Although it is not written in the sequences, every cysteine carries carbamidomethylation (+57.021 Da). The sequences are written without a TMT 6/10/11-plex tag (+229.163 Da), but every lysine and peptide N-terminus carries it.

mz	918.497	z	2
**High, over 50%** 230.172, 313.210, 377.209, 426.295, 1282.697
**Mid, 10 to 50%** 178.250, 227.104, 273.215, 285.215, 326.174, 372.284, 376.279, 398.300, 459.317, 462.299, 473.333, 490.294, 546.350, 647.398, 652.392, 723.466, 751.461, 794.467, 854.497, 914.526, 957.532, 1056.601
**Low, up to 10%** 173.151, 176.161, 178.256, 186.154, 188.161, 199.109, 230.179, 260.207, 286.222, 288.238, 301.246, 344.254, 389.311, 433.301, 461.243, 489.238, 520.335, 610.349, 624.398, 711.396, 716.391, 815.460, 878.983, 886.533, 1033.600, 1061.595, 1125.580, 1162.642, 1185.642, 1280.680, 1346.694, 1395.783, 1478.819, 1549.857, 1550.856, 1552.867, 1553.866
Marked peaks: y1 +K (376.28); y3 +SM[Oxidation] (610.35); y4 +T (711.40); y9 (1346.69); b1 +M[Oxidation] (377.21); b2 +I (490.29); b4 +PE (716.39); b5 +V (815.46); y2-CH4SO (459.32); y3-CH4SO (546.35); y4-CH4SO (647.40); y5-CH4SO (794.47); y6-CH4SO (957.53); y7-CH4SO (1056.60); y8-CH4SO (1185.64); y9-CH4SO (1282.70); y10-CH4SO (1395.78); b2-CH4SO (426.30); b4-CH4SO (652.39); b5-CH4SO (751.46); b6-CH4SO (914.53); b7-CH4SO (1061.60); b8-CH4SO (1162.64); a2 (462.30); whole tag (230.17)
Call: M[Oxidation]IPEVYFTSM[Oxidation]K
Estimated probability: 90%
PTMs: oxidation on M1 and oxidation on M10
Theoretical neutral mass: 1834.9615 Da
Intensity explained: 55%
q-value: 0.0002
Source protein: 4Fe-4S ferredoxin iron-sulfur binding domain protein (Dhaf_4103, B8FTM0)
Taxon: Desulfitobacterium hafniense

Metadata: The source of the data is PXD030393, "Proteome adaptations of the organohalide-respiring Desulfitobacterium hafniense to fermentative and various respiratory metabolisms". Taxon: Desulfitobacterium hafniense DCB-2. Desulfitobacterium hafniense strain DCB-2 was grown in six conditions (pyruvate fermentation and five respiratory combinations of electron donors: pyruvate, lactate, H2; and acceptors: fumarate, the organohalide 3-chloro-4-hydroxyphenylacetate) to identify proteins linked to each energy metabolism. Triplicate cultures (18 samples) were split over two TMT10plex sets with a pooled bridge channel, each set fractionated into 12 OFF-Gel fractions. The sample: strain: DCB-2; material: cells; extract: OFF-Gel peptide fraction; fraction: 07. Proteins were cut into peptides with trypsin. Setup: Orbitrap Fusion Lumos, HCD.